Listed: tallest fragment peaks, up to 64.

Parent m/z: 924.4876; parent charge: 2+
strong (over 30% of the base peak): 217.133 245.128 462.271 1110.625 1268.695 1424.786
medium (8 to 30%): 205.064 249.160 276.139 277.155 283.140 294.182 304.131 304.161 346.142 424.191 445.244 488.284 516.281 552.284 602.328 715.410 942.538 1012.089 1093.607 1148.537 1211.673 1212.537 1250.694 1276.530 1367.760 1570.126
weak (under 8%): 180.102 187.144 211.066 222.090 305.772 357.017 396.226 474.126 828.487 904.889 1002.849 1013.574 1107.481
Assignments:
m/z 205.064: internal M[Oxidation]G
m/z 249.160: a2
m/z 277.155: b2
m/z 283.140: internal PAN
m/z 304.131: internal M[Oxidation]GV
m/z 304.161: y2
m/z 396.226: internal PANI
m/z 424.191: b3
m/z 488.284: y4
m/z 516.281: b5-CH4SO
m/z 602.328: y5
m/z 715.410: y6
m/z 828.487: y7
m/z 942.538: y8
m/z 1013.574: y9
m/z 1093.607: y10-NH3
m/z 1110.625: y10
m/z 1211.673: y11
m/z 1250.694: y12-H2O
m/z 1268.695: y12
m/z 1367.760: y13
m/z 1424.786: y14
Top hit: YLM[Oxidation]GVGTPANILNAIER [very strong, 99%]
Modifications: oxidation on M3
Precursor mass error: -0.3 ppm
Share of listed intensity explained: 56%
Bonds covered: 13 of 16
Protein match: Queuine tRNA-ribosyltransferase (tgt, Q8KCL8)
Position in protein: 248-264
Protein's organism: Chlorobaculum tepidum
Order taken from the database: Y1-L2, A14-I15, E16-R17

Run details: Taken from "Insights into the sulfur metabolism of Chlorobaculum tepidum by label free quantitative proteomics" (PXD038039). Sample origin: Chlorobaculum tepidum TLS. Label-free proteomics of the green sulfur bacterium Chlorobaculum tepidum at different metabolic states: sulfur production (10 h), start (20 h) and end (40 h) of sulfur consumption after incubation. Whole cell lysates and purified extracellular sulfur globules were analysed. Conditions of this sample: material: whole cell lysate; time: 40 hours post incubation. Proteins were digested with trypsin. MS2 fragmentation method: HCD.